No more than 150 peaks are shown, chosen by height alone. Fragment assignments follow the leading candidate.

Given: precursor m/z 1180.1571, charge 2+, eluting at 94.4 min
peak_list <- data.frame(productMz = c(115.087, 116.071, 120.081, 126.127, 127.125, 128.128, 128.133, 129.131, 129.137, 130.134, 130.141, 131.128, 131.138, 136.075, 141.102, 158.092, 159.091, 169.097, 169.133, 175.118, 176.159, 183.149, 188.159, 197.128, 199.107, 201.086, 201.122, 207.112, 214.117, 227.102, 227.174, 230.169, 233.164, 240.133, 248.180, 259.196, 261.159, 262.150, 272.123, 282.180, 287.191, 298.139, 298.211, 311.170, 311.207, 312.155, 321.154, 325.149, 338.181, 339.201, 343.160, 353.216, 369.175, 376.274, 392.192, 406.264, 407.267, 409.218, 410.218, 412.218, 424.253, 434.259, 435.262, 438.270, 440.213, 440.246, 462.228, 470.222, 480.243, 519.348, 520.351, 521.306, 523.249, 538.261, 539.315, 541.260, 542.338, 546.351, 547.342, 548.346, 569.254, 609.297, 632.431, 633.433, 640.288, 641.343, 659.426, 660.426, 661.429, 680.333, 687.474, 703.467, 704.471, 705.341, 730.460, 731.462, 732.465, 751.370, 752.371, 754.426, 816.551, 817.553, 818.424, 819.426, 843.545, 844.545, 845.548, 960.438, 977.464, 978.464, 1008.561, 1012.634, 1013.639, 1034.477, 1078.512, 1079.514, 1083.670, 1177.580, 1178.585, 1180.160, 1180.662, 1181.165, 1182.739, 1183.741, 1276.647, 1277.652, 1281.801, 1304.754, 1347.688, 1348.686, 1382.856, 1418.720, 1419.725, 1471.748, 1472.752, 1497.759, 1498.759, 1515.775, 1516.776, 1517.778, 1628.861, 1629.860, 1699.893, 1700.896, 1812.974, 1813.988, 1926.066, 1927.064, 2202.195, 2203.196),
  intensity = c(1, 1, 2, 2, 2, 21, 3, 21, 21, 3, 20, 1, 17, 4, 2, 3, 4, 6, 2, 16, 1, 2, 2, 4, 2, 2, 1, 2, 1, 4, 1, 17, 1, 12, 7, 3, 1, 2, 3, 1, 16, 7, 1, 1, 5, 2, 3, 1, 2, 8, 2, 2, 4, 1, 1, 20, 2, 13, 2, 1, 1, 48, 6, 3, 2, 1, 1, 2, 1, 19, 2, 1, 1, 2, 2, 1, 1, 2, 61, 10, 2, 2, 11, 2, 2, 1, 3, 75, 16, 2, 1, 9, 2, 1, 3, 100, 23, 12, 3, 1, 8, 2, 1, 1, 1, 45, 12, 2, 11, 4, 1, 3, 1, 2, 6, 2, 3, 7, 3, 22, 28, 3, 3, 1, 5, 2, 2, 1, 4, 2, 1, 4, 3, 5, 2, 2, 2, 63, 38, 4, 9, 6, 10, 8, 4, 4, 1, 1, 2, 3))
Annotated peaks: 175.12 y1 +R; 338.18 y2 +Y; 409.22 y3 +A; 538.26 y4 +E; 609.30 y5 +A; 680.33 y6 +A; 751.37 y7 +A; 977.46 y9 +PE; 1078.51 y10 +T; 1177.58 y11 +V; 1276.65 y12 +V; 1347.69 y13 +A; 1418.72 y14 +A; 1515.78 y15 +P; 1628.86 y16 +L; 1699.89 y17 +A; 1812.97 y18 +L; 1926.07 y19 +L; 287.19 b1 +[TMT6plex]-G; 434.26 b2 +F; 547.34 b3 +L; 660.43 b4 +L; 731.46 b5 +A; 844.55 b6 +L; 1012.63 b8 +PA; 1083.67 b9 +A; 1182.74 b10 +V; 1281.80 b11 +V; 1382.86 b12 +T; 158.09 y1-NH3; 321.15 y2-NH3; 392.19 y3-NH3; 960.44 y9-NH3; 1497.76 y15-H2O; 1498.76 y15-NH3; 259.20 a1; 406.26 a2; 519.35 a3; 632.43 a4; 703.47 a5; 816.55 a6; 1180.16 precursor^2; 141.10 internal-PA-CO; 169.10 internal-PA; 199.11 internal-TP; 201.09 internal-EA; 201.12 internal-VT; 214.12 internal-AAA; 227.10 internal-PE; 227.17 internal-LL; 233.16 internal-FL-CO; 240.13 internal-PAA; 261.16 internal-FL; 272.12 internal-EAA; 282.18 internal-ALP; 298.14 internal-PEA; 298.21 internal-LLA; 339.20 internal-PAAV; 343.16 internal-EAAA; 353.22 internal-ALPA; 369.18 internal-PEAA; 438.27 internal-PAAVV; 440.21 internal-PEAAA; 539.32 internal-PAAVVT; 569.25 internal-PEAAAE; 120.08 imm F; 136.08 imm Y; 230.17 tag ion; 126.13 reporter; 127.13 reporter; 128.13 reporter; 128.13 reporter; 129.13 reporter; 129.14 reporter; 130.13 reporter; 130.14 reporter; 131.14 reporter; 407.27 a2 M+1; 410.22 y3 M+1; 435.26 b2 M+1; 520.35 a3 M+1; 548.35 b3 M+1; 633.43 a4 M+1; 661.43 b4 M+1; 704.47 a5 M+1; 732.47 b5 M+1; 752.37 y7 M+1; 817.55 a6 M+1; 845.55 b6 M+1; 978.46 y9 M+1; 1013.64 b8 M+1; 1079.51 y10 M+1; 1178.59 y11 M+1; 1180.66 precursor^2 M+1; 1181.17 precursor^2 M+2; 1183.74 b10 M+1; 1277.65 y12 M+1; 1348.69 y13 M+1; 1419.73 y14 M+1; 1516.78 y15 M+1; 1517.78 y15 M+2; 1629.86 y16 M+1; 1700.90 y17 M+1; 1813.99 y18 M+1; 1927.06 y19 M+1
Assignment: [TMT6plex]-GFLLALPAAVVTPEAAAEAYR
P(correct): 0.99
Other possibilities: none close
Molecular formula: C107[13C]4H176N25[15N]O30 | Precursor mass error: -6.5 ppm | Intensity explained: 92% | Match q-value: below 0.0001 | Taxon: Mus musculus | Stretches of unproven order: P13-E14

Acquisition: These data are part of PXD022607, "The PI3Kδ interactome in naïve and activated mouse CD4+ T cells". Sample species: Mus musculus. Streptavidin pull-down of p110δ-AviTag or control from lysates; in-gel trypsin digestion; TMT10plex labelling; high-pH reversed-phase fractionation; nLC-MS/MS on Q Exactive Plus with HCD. The sample: material: CD4+ T cell blasts; extract: streptavidin affinity purification; mixed: p110δ-AviTag vs control pull-down, unstimulated vs TCR-stimulated. Protease used: trypsin. MS/MS on Q Exactive Plus, fragmentation by HCD.